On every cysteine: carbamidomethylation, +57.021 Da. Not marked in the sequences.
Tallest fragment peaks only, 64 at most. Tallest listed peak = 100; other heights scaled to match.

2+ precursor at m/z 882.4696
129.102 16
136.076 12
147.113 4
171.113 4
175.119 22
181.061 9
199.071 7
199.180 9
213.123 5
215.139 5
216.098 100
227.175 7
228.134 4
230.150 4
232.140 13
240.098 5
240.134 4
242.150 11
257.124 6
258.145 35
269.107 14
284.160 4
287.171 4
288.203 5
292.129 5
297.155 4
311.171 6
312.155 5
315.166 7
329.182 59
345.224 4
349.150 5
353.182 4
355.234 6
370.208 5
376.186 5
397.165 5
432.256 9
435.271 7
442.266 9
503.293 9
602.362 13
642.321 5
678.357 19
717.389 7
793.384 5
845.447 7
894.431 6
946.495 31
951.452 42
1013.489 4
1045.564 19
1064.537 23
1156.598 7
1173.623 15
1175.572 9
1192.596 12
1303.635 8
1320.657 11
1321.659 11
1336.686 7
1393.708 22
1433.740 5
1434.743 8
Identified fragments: y(1) at 175.12; y(2) at 232.14; y(3) at 345.22; y(4) at 432.26; y(5) at 503.29; y(6) at 602.36; y(7) at 717.39; y(8) at 845.45; y(9) at 946.50; y(10) at 1045.56; y(11) at 1173.62; y(12) at 1336.69; y(13) at 1393.71; b(3) at 258.15; y(11)-17 at 1156.60; b(3)-18 at 240.13; a(3) at 230.15; int. QVT-18 at 311.17; int. QVT at 329.18; int. GYQ at 349.15; immonium Y at 136.08
Top candidate: SGLIGYQVTQDVASIGR
Match confidence: almost certain
Lower-ranked matches: none found
Modified residues: none | Chemical formula: C76H126N22O26 | Precursor mass error: +1.9 ppm | Matched intensity: 41% | Bond coverage: 14 of 16 | From protein: D-2-hydroxyglutarate dehydrogenase (VSAL_I2062, B6EHT4) | Stretches of unproven order: S1-L3

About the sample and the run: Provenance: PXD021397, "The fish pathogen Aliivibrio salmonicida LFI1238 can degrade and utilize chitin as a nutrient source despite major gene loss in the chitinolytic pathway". This sample is of Aliivibrio salmonicida LFI1238 origin. The sample: strain: LFI1238; medium: minimal medium with 1% beta-chitin as sole carbon source; time: mid-exponential phase. The proteins had been digested by trypsin. The measurements used Q Exactive as the mass spectrometer and HCD for fragmentation.